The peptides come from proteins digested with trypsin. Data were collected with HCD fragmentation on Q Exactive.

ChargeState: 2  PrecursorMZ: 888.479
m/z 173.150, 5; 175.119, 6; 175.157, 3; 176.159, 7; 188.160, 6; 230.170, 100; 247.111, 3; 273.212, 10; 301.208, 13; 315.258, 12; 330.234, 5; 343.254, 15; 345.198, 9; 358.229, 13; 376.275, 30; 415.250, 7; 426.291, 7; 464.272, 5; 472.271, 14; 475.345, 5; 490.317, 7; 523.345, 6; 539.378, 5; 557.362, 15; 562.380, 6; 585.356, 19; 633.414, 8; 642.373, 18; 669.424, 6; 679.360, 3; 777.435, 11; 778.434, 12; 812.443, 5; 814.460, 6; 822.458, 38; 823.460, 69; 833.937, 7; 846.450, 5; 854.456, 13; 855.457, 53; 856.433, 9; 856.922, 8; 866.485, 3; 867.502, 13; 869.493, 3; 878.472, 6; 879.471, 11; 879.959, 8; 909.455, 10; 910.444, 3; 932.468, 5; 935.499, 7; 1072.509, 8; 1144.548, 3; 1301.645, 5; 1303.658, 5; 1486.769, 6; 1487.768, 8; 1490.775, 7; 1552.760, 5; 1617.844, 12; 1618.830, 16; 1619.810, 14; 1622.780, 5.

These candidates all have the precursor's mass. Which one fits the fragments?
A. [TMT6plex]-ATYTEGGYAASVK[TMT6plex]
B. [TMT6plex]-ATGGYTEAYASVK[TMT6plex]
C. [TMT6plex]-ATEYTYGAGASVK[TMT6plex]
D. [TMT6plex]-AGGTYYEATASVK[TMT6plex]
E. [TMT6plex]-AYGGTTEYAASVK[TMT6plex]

E = [TMT6plex]-AYGGTTEYAASVK[TMT6plex]. b and y ions with a match: 9 for A, 9 for B, 6 for C, 9 for D and 11 for E.

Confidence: confident, 99%
Marked peaks:
376.275 → y1 +K[TMT6plex]
475.345 → y2 +V
562.380 → y3 +S
633.414 → y4 +A
867.502 → y6 +YA
301.208 → b1 +[TMT6plex]-A
464.272 → b2 +Y
679.360 → b5 +GGT
909.455 → b7 +TE
1072.509 → b8 +Y
1301.645 → b11 +AAS
273.212 → a1
879.471 → parent-H2O 2+
879.959 → parent-NH3 2+
230.170 → cleaved tag